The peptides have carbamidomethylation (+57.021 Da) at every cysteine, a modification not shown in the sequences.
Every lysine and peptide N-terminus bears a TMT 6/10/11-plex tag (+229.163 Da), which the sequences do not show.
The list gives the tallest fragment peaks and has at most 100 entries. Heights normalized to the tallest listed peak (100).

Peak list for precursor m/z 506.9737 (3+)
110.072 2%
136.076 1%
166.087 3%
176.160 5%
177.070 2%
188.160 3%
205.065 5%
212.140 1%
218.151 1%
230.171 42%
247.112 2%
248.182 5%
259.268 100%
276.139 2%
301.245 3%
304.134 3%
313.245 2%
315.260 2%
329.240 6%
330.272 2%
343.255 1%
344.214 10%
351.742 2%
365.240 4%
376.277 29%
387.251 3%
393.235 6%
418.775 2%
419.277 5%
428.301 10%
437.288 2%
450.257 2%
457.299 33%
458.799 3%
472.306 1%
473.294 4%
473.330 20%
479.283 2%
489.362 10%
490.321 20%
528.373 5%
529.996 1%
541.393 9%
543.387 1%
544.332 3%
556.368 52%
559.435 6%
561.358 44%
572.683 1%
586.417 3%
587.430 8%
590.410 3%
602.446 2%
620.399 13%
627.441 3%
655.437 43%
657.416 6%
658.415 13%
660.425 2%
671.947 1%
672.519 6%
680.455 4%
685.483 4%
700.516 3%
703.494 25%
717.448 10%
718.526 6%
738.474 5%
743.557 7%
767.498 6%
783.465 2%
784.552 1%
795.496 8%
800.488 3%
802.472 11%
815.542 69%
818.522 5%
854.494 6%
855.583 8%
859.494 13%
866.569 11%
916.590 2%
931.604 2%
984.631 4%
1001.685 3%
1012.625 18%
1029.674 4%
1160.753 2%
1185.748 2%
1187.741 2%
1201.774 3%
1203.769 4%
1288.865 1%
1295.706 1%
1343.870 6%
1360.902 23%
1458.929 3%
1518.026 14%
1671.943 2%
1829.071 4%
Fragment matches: 556.368 = b3, 561.358 = y3, 655.437 = b4, 230.171 = cleaved tag, 457.299 = b2, 376.277 = y1, 490.321 = y2, 859.494 = b6, 802.472 = b5, 717.448 = y5, 344.214 = b1, 795.496 = b6-CH4SO, 528.373 = a3, 738.474 = b5-CH4SO, 473.294 = y2-NH3, 304.134 = VM(+15.99)G internal, 627.441 = a4, 800.488 = y6-CH4SO, 544.332 = y3-NH3, 660.425 = y4
Assignment: NIVVM(+15.99)GVANK
How sure: almost certain, 99%
Modifications: oxidation on M5
Formula: C61[13C]8H121N15[15N]2O18S
Precursor error: -0.8 ppm
Matched intensity: 38%
Bond coverage: 9 of 9
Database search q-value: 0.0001
Organism: Bacillus subtilis
Observed mass: 1517.899 Da
Order taken from the database: none

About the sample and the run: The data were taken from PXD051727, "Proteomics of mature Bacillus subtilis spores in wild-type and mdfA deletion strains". In terms of species, the sample is from Bacillus subtilis PY79. Recorded for this sample: strain: PY79; material: mature spores; extract: high pH reversed-phase peptide fraction; fraction: 6. The peptides result from digestion with trypsin. Acquisition instrument: Orbitrap Fusion.